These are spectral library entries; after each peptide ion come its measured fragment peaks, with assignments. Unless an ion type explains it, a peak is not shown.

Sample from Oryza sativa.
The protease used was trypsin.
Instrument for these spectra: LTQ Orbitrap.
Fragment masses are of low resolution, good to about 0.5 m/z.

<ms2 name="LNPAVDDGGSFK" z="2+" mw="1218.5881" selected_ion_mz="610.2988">
<peaks>
<pt mz="992.35" i="74" ann="y10"/>
<pt mz="974.40" i="1" ann="y10-H2O"/>
<pt mz="895.43" i="3" ann="y9"/>
<pt mz="839.32" i="1" ann="b9"/>
<pt mz="824.32" i="10" ann="y8"/>
<pt mz="725.44" i="13" ann="b7 or y7"/>
<pt mz="496.74" i="100" ann="y10++"/>
<pt mz="379.13" i="2" ann="b4-NH3"/>
<pt mz="228.17" i="7" ann="b2"/>
</peaks>
</ms2>
Certainty: confident, 99%

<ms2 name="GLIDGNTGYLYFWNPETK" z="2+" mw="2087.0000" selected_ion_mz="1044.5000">
<peaks>
<pt mz="1941.76" i="6" ann="b17"/>
<pt mz="1689.80" i="23" ann="y14"/>
<pt mz="1615.51" i="12" ann="b14 iso1"/>
<pt mz="1614.49" i="55" ann="b14"/>
<pt mz="1518.46" i="11" ann="y12"/>
<pt mz="1500.52" i="43" ann="b13"/>
<pt mz="1483.68" i="14" ann="b13-NH3"/>
<pt mz="1417.39" i="37" ann="y11"/>
<pt mz="1360.39" i="18" ann="y10"/>
<pt mz="1314.53" i="18" ann="b12"/>
<pt mz="1197.53" i="49" ann="y9"/>
<pt mz="1167.37" i="19" ann="b11"/>
<pt mz="1085.41" i="8" ann="y8 iso1"/>
<pt mz="1084.47" i="61" ann="y8"/>
<pt mz="1004.31" i="23" ann="b10"/>
<pt mz="987.42" i="26" ann="b10-NH3"/>
<pt mz="986.37" i="12" ann="b10-H2O"/>
<pt mz="959.58" i="14" ann="y16++"/>
<pt mz="921.38" i="100" ann="y7"/>
<pt mz="903.01" i="10" ann="y15++"/>
<pt mz="894.08" i="9" ann="y15-H2O++"/>
<pt mz="874.25" i="22" ann="b9-NH3"/>
<pt mz="873.29" i="18" ann="b9-H2O"/>
<pt mz="836.37" i="11" ann="y14-H2O++"/>
<pt mz="774.33" i="47" ann="y6"/>
<pt mz="654.33" i="6" ann="b7-NH3"/>
<pt mz="588.46" i="65" ann="y5"/>
<pt mz="570.44" i="8" ann="b6"/>
<pt mz="474.35" i="43" ann="y4"/>
</peaks>
</ms2>
Certainty: confident, 99%

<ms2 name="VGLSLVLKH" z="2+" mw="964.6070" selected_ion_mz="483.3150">
<peaks>
<pt mz="866.49" i="22" ann="y8"/>
<pt mz="810.51" i="77" ann="b8"/>
<pt mz="809.72" i="31" ann="y7"/>
<pt mz="696.42" i="96" ann="y6"/>
<pt mz="609.55" i="42" ann="y5"/>
<pt mz="496.36" i="35" ann="y4"/>
<pt mz="474.21" i="100" ann="prec-H2O++"/>
<pt mz="470.15" i="39" ann="b5"/>
<pt mz="452.19" i="21" ann="b5-H2O"/>
<pt mz="433.76" i="86" ann="y8++"/>
<pt mz="405.30" i="86" ann="y7++"/>
<pt mz="397.09" i="28" ann="y3"/>
<pt mz="379.33" i="10" ann="y3-H2O"/>
<pt mz="357.02" i="11" ann="b4"/>
<pt mz="284.09" i="17" ann="y2"/>
<pt mz="270.07" i="14" ann="b3"/>
<pt mz="156.12" i="90" ann="y1"/>
</peaks>
</ms2>
Certainty: confident, 99%